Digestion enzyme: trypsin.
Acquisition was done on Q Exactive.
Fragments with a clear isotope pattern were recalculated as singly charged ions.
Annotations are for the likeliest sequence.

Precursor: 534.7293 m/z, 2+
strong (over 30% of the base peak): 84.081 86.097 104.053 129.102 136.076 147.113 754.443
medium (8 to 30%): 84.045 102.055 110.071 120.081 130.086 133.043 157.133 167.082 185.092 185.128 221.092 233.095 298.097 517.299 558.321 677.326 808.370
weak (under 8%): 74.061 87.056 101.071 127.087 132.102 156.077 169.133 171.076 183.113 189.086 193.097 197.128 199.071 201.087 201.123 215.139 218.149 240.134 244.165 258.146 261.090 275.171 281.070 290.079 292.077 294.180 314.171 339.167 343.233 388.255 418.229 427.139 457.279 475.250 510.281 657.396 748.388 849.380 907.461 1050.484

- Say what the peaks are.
  147.113 is y1, 275.171 is y2, 388.255 is y3, 517.299 is y4, 677.326 is y5, 339.167 is y5++, 808.370 is y6, 261.090 is b2, 129.102 is y1-H2O, 130.086 is y1-NH3, 258.146 is y2-NH3, 102.055 is a1, 233.095 is a2, 84.045 is Imm-E-H2O, 84.081 is Imm-K-NH3, 86.097 is Imm-L/I, 101.071 is Imm-Q, 104.053 is Imm-M, 133.043 is Imm-C(cam)

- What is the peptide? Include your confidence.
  {"EMMC[Carbamidomethyl]ELQK": 0.99}